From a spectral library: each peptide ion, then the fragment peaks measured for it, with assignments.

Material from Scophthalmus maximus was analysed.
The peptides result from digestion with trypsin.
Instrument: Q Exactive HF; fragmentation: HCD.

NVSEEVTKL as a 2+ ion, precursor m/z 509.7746
110.071 : 19
120.081 : 16
127.086 : 7
129.102 : 45
130.065 : 10
130.086 : 7
133.043 : 7
136.076 : 13
141.102 : 10
143.118 : 8
147.113 : 15
159.092 : 17
169.097 : 13
170.060 : 11
173.129 : 9
175.119 : 10
186.124 : 100 a2
199.180 : 15
201.124 : 7
214.119 : 23 b2
230.150 : 13
244.165 : 17
260.196 : 11 y2
346.124 : 8 int. SEE
349.146 : 11
361.245 : 12 y3
396.691 : 18
557.315 : 8
587.356 : 9
589.353 : 7 y5
591.293 : 9
704.377 : 15
718.400 : 8 y6
743.452 : 9
787.439 : 7
792.370 : 8
793.363 : 7
805.431 : 69 y7
831.379 : 12
914.483 : 14
Match probability: 0.99

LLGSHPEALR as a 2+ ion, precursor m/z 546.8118
110.071 : 22 immonium H
129.102 : 100
147.113 : 10
175.119 : 11 y1
183.149 : 16
184.108 : 8
199.181 : 29 a2
204.134 : 9
209.091 : 15
226.119 : 28
227.175 : 11 b2
244.129 : 11
308.629 : 11
319.161 : 7
361.700 : 11 y6++
364.165 : 13 int. HPE
433.728 : 31 y8++
454.267 : 6
465.587 : 17
465.921 : 10
479.190 : 15
480.291 : 10 a5
490.270 : 38 y9++
505.742 : 11
508.288 : 14 b5
529.277 : 12
553.335 : 6
585.335 : 65 y5
592.807 : 19
616.251 : 34
649.351 : 8
666.418 : 7
697.877 : 43
722.394 : 12 y6
729.333 : 22
809.429 : 6 y7
842.417 : 11
866.448 : 50 y8
979.525 : 7 y9
1056.513 : 15
Match probability: 0.99

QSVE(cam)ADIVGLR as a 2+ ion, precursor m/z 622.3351
110.072 : 23
115.086 : 6
120.081 : 13
120.680 : 5
129.103 : 23
130.086 : 11
133.043 : 9
136.016 : 5
136.076 : 25
143.117 : 7
147.114 : 7
159.077 : 52
175.119 : 24 y1
180.792 : 6
188.104 : 8 a2
190.173 : 6
198.087 : 10 b2-H2O
211.108 : 13
216.099 : 12 b2
225.972 : 10
297.158 : 8 b3-H2O
345.226 : 17 y3
444.289 : 12 y4
484.202 : 12 b4-NH3
557.377 : 26 y5
613.330 : 100 precursor-H2O++
672.402 : 31 y6
716.353 : 8
743.443 : 61 y7
854.466 : 10
929.502 : 50 y8
1006.541 : 9
1028.582 : 28 y9
1115.602 : 7 y10
1116.627 : 7
Match probability: 0.90

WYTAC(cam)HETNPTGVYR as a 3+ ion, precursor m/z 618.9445
110.071 : 29 immonium H
120.080 : 14
129.102 : 22
130.064 : 19
132.080 : 19
133.042 : 14 immonium C(cam)
136.075 : 17 immonium Y
159.092 : 97 immonium W
170.060 : 56
175.119 : 43 y1
214.053 : 16
250.122 : 12
305.128 : 28
322.154 : 59 a2
346.690 : 25 y6++
350.147 : 15 b2
494.274 : 37 y4
554.255 : 18
587.286 : 25 y10++
595.316 : 23 y5
599.217 : 18
607.268 : 13
641.290 : 38
642.282 : 17
667.297 : 23 y11++
692.373 : 100 y6
702.814 : 18 y12++
744.833 : 27 y13-NH3++
753.343 : 93 y13++
764.370 : 22
764.867 : 23
771.841 : 12
788.358 : 17
803.331 : 13
806.408 : 24 y7
826.360 : 17 y14-NH3++
834.871 : 45 y14++
907.460 : 46 y8
1036.501 : 35 y9
1173.548 : 24 y10
Match probability: 0.99